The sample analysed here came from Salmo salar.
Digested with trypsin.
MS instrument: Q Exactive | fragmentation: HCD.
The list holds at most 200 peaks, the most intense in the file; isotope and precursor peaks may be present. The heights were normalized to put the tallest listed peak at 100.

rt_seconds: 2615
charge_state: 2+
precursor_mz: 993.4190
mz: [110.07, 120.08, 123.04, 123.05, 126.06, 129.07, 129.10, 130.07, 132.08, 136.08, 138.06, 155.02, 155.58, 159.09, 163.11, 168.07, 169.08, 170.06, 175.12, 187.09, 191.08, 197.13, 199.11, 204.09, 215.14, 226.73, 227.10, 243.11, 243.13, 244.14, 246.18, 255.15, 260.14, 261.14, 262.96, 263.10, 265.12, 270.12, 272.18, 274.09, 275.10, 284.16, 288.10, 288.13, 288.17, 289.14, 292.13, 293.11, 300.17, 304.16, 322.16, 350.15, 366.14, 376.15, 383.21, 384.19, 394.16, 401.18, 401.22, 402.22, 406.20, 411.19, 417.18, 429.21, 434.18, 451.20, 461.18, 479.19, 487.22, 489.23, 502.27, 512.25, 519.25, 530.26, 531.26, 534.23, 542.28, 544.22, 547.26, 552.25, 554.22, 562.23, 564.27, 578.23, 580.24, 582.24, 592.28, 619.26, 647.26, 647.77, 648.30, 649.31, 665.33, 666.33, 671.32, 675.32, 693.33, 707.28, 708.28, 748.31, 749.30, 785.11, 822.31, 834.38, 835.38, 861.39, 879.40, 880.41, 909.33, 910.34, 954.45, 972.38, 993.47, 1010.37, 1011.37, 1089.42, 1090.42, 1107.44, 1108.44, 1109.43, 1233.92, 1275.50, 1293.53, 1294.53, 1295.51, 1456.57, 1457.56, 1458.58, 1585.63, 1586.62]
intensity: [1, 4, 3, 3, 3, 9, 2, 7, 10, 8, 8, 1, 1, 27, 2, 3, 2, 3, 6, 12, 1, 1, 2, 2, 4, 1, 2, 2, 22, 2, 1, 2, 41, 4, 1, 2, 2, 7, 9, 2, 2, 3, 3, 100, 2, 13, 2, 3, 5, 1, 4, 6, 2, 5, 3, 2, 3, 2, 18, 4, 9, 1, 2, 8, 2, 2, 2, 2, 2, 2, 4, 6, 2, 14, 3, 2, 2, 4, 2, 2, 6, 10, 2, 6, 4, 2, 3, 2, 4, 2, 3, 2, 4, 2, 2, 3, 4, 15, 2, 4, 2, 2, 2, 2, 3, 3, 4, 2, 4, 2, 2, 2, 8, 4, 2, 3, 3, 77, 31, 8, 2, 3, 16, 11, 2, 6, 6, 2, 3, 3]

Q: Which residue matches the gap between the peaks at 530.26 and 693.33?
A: The match is tyrosine (Y): gap 163.07, residue mass 163.06.

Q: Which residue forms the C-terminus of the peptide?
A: The residue is arginine (R).

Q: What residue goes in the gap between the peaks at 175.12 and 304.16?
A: The interval measures 129.04 and matches glutamate (E), residue mass 129.04.

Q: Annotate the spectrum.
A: 288.13: b2, 1107.44: y9, 260.14: a2, 1108.44: y9 isotope, 159.09: immonium W, 243.13: IE internal, 401.22: b3, 1293.53: y10, 707.28: y5, 530.26: b4, 289.14: b2 isotope, 1294.53: y10 isotope, 272.18: WI-CO internal, 136.08: immonium Y, 429.21: WIE internal, 270.12: b2-H2O, 1456.57: y11, 175.12: y1, 554.22: y9^2, 512.25: b4-H2O, 350.15: YW internal, 1457.56: y11 isotope, 578.23: y4, 300.17: WI internal, 665.33: a5, 647.26: y10^2, 909.33: y7, 879.40: b6, 261.14: a2 isotope, 693.33: b5, 215.14: IE-CO internal, 1010.37: y8, 322.16: YW-CO internal, 502.27: a4, 402.22: b3 isotope, 675.32: b5-H2O, 1585.63: y12, 861.39: b6-H2O, 383.21: b3-H2O, 531.26: b4 isotope, 293.11: EY internal, 592.28: WIEY internal, 1275.50: y10-H2O, 1586.62: y12 isotope, 1089.42: y9-H2O, 1090.42: y9-H2O isotope, 910.34: y7 isotope, 479.19: EYW internal, 822.31: y6, 199.11: PT internal, 666.33: a5 isotope, 708.28: y5 isotope, 265.12: EY-CO internal, 880.41: b6 isotope, 244.14: IE internal isotope, 401.18: y3-NH3, 275.10: EY-H2O internal, 1011.37: y8 isotope, 461.18: EYW-H2O internal, 304.16: y2

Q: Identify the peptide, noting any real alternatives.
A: TWIEYWPTSDEC[Carbamidomethyl]NER
How sure: 0.99

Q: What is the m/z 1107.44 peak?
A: The ion y9 gives the peak at m/z 1107.44; it corresponds to the last 9 residues (PTSDECNER), charge 1+.

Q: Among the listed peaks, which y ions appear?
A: y1, y2, y4, y5, y6, y7, y8, y9, y10, y11 and y12.

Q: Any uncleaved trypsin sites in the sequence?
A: No.